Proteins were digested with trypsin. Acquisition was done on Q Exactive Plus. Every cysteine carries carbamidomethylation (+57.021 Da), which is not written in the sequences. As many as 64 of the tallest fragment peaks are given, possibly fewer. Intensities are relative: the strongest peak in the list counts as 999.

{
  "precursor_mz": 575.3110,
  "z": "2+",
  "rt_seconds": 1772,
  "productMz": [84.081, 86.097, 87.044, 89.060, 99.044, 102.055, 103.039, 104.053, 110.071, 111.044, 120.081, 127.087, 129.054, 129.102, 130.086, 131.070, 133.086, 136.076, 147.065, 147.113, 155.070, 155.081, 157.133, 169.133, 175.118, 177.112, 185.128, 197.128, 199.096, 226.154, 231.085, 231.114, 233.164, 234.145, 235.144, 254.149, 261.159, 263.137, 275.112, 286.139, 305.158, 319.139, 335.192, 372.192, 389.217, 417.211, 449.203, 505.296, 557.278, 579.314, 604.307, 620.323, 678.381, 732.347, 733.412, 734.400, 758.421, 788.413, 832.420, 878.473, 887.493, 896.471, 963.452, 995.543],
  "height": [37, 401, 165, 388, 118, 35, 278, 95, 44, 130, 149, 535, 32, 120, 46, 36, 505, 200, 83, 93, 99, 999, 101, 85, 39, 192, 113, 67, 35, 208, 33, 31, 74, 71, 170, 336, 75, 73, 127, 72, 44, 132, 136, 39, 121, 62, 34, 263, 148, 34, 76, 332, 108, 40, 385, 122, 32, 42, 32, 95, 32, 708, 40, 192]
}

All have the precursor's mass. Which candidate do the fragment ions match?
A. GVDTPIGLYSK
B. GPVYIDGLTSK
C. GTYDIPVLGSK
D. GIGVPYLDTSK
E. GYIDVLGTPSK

Final answer: B, GPVYIDGLTSK.

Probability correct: 0.99
Ions assigned:
m/z 84.081: immonium K-NH3
m/z 86.097: immonium L/I
m/z 127.087: a2
m/z 129.102: y1-H2O
m/z 130.086: y1-NH3
m/z 136.076: immonium Y
m/z 147.113: y1
m/z 155.081: b2
m/z 169.133: PV-CO internal
m/z 197.128: PV internal
m/z 226.154: a3
m/z 234.145: y2
m/z 235.144: VY-CO internal
m/z 254.149: b3
m/z 263.137: VY internal
m/z 286.139: IDG internal
m/z 335.192: y3
m/z 389.217: a4
m/z 417.211: b4
m/z 449.203: YIDG internal
m/z 505.296: y5
m/z 620.323: y6
m/z 733.412: y7
m/z 896.471: y8
m/z 995.543: y9